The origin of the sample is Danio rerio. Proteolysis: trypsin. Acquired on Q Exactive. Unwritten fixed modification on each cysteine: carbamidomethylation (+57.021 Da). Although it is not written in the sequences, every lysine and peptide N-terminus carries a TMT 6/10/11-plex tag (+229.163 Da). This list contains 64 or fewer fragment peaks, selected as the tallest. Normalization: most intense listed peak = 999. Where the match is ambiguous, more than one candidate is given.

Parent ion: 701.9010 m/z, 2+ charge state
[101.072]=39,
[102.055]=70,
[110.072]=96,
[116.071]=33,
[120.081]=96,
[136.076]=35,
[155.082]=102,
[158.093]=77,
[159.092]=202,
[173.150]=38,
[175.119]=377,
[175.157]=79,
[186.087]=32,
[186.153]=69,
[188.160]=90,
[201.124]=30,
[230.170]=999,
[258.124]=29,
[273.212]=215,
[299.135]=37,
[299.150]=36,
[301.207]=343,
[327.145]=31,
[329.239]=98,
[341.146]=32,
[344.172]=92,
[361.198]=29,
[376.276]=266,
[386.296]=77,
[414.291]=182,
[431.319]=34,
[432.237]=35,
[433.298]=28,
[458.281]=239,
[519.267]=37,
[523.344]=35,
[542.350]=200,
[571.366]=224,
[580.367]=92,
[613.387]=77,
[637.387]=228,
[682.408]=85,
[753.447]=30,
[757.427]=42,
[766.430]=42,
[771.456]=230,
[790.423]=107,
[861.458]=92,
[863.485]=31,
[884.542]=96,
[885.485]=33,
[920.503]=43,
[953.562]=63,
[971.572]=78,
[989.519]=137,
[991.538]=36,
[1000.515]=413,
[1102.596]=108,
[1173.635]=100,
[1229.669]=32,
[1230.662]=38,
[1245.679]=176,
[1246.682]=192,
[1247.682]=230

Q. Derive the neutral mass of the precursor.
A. 1401.787 Da, the result of (m/z minus 1.00728) times 2.

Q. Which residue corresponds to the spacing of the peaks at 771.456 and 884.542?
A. The two peaks differ by 113.086; this matches leucine or isoleucine (L/I), residue mass 113.084.

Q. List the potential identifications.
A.
#1 ALQASALSAWR	0.99

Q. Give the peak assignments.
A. 101.07 (Q immonium); 158.09 (y1-NH3); 159.09 (W immonium); 175.12 (y1); 230.17 (tag ion); 273.21 (a1); 301.21 (b1); 344.17 (y2-NH3); 361.20 (y2); 386.30 (a2); 414.29 (b2); 432.24 (y3); 519.27 (y4); 542.35 (b3); 613.39 (b4); 682.41 (b5-H2O); 753.45 (b6-H2O); 771.46 (b6); 790.42 (y7); 861.46 (y8); 884.54 (b7); 953.56 (b8-H2O); 971.57 (b8); 989.52 (y9); 1102.60 (y10)